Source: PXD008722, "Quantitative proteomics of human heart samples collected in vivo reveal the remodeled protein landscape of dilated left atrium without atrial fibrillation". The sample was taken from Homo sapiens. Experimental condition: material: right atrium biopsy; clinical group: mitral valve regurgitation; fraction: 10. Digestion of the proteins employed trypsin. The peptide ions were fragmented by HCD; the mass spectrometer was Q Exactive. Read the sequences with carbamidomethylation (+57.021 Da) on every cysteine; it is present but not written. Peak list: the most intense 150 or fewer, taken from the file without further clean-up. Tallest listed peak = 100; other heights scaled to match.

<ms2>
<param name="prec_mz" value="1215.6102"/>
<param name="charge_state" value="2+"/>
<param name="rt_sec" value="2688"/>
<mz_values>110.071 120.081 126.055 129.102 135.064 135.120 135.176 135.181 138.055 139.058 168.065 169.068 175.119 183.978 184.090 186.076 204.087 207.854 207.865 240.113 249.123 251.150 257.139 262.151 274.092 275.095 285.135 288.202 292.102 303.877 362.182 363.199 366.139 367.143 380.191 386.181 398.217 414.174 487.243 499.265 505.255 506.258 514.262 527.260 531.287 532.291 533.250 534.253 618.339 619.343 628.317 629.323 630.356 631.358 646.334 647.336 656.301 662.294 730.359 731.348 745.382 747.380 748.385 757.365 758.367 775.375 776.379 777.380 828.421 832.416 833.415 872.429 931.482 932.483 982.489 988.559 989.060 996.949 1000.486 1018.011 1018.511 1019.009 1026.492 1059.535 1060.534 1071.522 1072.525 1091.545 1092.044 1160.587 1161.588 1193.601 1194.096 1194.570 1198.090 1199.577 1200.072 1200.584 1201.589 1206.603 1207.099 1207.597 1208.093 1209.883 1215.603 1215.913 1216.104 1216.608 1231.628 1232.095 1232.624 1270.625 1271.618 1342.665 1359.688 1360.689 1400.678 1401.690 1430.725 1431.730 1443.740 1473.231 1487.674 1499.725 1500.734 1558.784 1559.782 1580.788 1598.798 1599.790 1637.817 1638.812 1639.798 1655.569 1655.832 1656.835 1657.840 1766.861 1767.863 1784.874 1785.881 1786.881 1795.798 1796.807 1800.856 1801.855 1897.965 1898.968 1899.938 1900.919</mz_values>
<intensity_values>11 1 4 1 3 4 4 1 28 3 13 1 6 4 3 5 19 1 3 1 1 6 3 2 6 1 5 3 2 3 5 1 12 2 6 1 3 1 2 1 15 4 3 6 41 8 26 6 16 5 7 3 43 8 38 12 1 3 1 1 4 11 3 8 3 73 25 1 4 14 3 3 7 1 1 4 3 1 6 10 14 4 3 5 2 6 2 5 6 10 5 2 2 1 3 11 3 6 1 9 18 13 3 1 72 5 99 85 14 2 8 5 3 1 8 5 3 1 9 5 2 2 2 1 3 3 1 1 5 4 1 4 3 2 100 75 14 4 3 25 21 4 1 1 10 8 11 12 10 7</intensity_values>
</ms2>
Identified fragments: 175.119 = y1, 262.151 = y2, 363.199 = y3, 531.287 = y5, 630.356 = y6, 745.382 = y7, 832.416 = y8, 931.482 = y9, 1059.535 = y10, 1160.587 = y11, 1231.628 = y12, 1359.688 = y13, 1430.725 = y14, 1558.784 = y15, 1655.832 = y16, 828.421 = y16++, 1784.874 = y17, 1897.965 = y18, 1018.011 = y19++, 1091.545 = y20++, 249.123 = b2, 533.250 = b4, 646.334 = b5, 775.375 = b6, 872.429 = b7, 1000.486 = b8, 1071.522 = b9, 1199.577 = b10, 1270.625 = b11, 1499.725 = b13, 1598.798 = b14, 1800.856 = b16, 514.262 = y5-NH3, 1342.665 = y13-NH3, 1637.817 = y16-H2O, 1638.812 = y16-NH3, 1766.861 = y17-H2O, 628.317 = b5-H2O, 757.365 = b6-H2O, 1580.788 = b14-H2O, 505.255 = a4, 618.339 = a5, 747.380 = a6, 1206.603 = precursor-H2O++, 1207.099 = precursor-NH3++, 1215.603 = precursor++, 251.150 = int HL, 257.139 = int FH-CO, 285.135 = int FH, 362.182 = int HLE-H2O, 380.191 = int HLE, 386.181 = int TFH, 398.217 = int FHL, 499.265 = int TFHL, 527.260 = int FHLE, 110.071 = Imm-H, 120.081 = Imm-F, 506.258 = a4 isotope, 532.291 = y5 isotope, 534.253 = b4 isotope, 619.343 = a5 isotope, 629.323 = b5-H2O isotope, 631.358 = y6 isotope, 647.336 = b5 isotope, 748.385 = a6 isotope, 758.367 = b6-H2O isotope, 776.379 = b6 isotope, 777.380 = b6 2nd isotope, 833.415 = y8 isotope, 932.483 = y9 isotope, 1018.511 = y19++ isotope, 1019.009 = y19++ 2nd isotope, 1060.534 = y10 isotope, 1072.525 = b9 isotope, 1092.044 = y20++ isotope, 1161.588 = y11 isotope, 1200.584 = b10 isotope, 1201.589 = b10 2nd isotope, 1207.597 = precursor-NH3++ isotope, 1208.093 = precursor-NH3++ 2nd isotope, 1216.104 = precursor++ isotope, 1216.608 = precursor++ 2nd isotope, 1232.624 = y12 isotope, 1271.618 = b11 isotope, 1360.689 = y13 isotope, 1431.730 = y14 isotope, 1559.782 = y15 isotope, 1599.790 = b14 isotope, 1656.835 = y16 isotope, 1657.840 = y16 2nd isotope, 1767.863 = y17-H2O isotope, 1785.881 = y17 isotope, 1786.881 = y17 2nd isotope, 1801.855 = b16 isotope, 1898.968 = y18 isotope
Potential peptides:
#1 FTFHLEPQAQATQVSDVPATSR	99%
Mods: none
Elemental formula: C107H164N30O35
Calculated mass: 2429.1975 Da
Precursor error: +3.4 ppm
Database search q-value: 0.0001
Source protein: Coiled-coil domain-containing protein 22 (CCDC22, O60826)
Precursor neutral mass: 2429.206 Da
Order not shown by the fragments: F1-T2, P18-A19